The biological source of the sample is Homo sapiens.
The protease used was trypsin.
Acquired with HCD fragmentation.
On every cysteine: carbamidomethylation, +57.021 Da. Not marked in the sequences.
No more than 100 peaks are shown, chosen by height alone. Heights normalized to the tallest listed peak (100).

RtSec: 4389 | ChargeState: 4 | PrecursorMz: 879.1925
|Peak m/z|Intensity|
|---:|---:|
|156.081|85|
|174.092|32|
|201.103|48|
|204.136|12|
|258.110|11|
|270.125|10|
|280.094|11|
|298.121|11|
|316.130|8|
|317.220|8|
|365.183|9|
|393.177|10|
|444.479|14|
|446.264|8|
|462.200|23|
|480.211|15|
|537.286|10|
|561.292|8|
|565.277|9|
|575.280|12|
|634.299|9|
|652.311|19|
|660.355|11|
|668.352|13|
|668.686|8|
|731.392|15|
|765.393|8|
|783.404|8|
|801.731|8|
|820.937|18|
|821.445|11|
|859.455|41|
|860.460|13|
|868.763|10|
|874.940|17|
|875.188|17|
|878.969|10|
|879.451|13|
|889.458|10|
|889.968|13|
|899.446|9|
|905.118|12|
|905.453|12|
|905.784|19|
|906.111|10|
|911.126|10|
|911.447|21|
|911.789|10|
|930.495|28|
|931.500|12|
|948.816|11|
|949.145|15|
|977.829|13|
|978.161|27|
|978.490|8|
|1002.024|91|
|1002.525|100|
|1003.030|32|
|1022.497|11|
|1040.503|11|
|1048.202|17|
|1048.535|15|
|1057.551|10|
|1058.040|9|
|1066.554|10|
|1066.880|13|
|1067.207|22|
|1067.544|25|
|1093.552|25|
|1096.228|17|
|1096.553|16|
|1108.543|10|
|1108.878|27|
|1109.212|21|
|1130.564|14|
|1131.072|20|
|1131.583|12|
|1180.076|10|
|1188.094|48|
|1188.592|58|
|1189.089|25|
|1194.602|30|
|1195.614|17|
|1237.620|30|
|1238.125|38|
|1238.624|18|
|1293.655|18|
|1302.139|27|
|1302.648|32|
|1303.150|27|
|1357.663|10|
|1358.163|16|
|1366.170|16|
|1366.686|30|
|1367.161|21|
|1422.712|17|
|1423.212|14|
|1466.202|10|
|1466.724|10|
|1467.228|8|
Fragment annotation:
ion	m/z
y2 +GK	204.136
y3 +L	317.220
y4 +E	446.264
y5 +D	561.292
y6 +V	660.355
y7 +A	731.392
y9 +GA	859.455
y10 +A	930.495
y11 +Y	1093.552
y12 +T	1194.602
y13 +V	1293.655
y16^2+ +PLH	820.937
y17^2+ +H	889.458
y19^2+ +PQ	1002.024
y19^3+	668.352
y21^2+ +EQ	1130.564
y22^2+ +D	1188.094
y23^2+ +V	1237.620
y24^2+ +E	1302.139
y25^2+ +Q	1366.170
y25^3+	911.126
y26^2+ +L	1422.712
y26^3+	948.816
y27^2+ +S	1466.202
y27^3+	977.829
b2 +[Acetyl]-WS	316.130
b7	783.404
b8 +Q	911.447
b9 +E	1040.503
y20-17^2+	1057.551
y25-17^2+	1357.663
b2-18	298.121
b5-18	565.277
b6-18	652.311
b7-18	765.393
b9-18	1022.497
a1	201.103
precursor-17^4+	874.940
internal QE	258.110
internal TYAG	393.177
y19^3+ isotope	668.686
y16^2+ isotope	821.445
y9 isotope	860.460
precursor-17^4+ isotope	875.188
y17^2+ isotope	889.968
y10 isotope	931.500
y26^3+ isotope	949.145
y27^3+ isotope	978.161
y27^3+ 2nd isotope	978.490
y19^2+ isotope	1002.525
y19^2+ 2nd isotope	1003.030
y21^2+ isotope	1131.072
y21^2+ 2nd isotope	1131.583
y22^2+ isotope	1188.592
y22^2+ 2nd isotope	1189.089
y12 isotope	1195.614
y23^2+ isotope	1238.125
y23^2+ 2nd isotope	1238.624
y24^2+ isotope	1302.648
y24^2+ 2nd isotope	1303.150
y25-17^2+ isotope	1358.163
y26^2+ isotope	1423.212
Suggested sequence: [Acetyl]-WSGPLSLQEVDEQPQHPLHVTYAGAAVDELGK
How sure: 0.99
PTMs: acetylation on the N-terminus | Molecular formula: C157H237N41O51 | Calculated monoisotopic mass: 3512.7212 Da | Explained intensity: 67% | Order not fixed by the main ion series: W1-S2, G3-L5, E12-Q13, P14-Q15, P17-H19, G24-A25, G31-K32